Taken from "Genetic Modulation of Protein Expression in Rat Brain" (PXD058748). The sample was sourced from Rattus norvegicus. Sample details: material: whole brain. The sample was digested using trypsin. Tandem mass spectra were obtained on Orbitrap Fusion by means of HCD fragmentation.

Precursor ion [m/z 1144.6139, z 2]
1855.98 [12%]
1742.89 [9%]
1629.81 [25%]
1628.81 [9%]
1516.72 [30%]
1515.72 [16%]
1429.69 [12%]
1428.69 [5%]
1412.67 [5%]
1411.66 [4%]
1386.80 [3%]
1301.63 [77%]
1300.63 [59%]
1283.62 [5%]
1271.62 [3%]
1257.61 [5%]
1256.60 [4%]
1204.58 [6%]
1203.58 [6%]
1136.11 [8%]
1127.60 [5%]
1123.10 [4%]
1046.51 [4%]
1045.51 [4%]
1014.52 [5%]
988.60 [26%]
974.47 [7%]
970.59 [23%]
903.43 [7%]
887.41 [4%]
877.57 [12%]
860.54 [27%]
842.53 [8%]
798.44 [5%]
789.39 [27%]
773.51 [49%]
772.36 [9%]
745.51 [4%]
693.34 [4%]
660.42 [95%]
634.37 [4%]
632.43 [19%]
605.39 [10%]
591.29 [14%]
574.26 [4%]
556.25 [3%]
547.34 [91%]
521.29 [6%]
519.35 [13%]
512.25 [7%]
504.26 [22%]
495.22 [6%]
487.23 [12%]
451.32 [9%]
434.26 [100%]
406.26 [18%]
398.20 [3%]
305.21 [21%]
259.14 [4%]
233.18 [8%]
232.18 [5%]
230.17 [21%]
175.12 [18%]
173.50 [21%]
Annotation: y1 at 175.12, y4 at 504.26, y5 at 591.29, y7 at 789.39, y8 at 903.43, y9 at 974.47, y10 at 1045.51, y12 at 1203.58, y13 at 1300.63, y14 at 1428.69, y15 at 1515.72, y16 at 1628.81, b1 at 434.26, b2 at 547.34, b3 at 660.42, b4 at 773.51, b5 at 860.54, b6 at 988.60, y2-NH3 at 259.14, y4-NH3 at 487.23, y5-NH3 at 574.26, y7-NH3 at 772.36, y14-NH3 at 1411.66, b5-H2O at 842.53, b6-H2O at 970.59, a1 at 406.26, a2 at 519.35, a3 at 632.43, a4 at 745.51, prec-NH3(2+) at 1136.11, internal PGTAA at 398.20, internal PGTAAN at 512.25, whole tag at 305.21, y10 13C at 1046.51, y12 13C at 1204.58, y13 13C at 1301.63, y14-NH3 13C at 1412.67
Possible sequences:
1) [TMTpro]-ELLLSQPGTAANPTSPMTR	99%
Molecular formula: C92[13C]7H167N25[15N]2O32S; Theoretical neutral mass: 2287.2167 Da; Error: -1.5 ppm; Share of listed intensity explained: 77%; Bonds covered: 14 of 18; Protein match: Synaptosomal-associated protein 47 (Snap47, Q6P6S0); Organism: Rattus norvegicus; Precursor neutral mass: 2287.213 Da; Residues the ladder does not order: G8-T9, P13-T14, P16-T18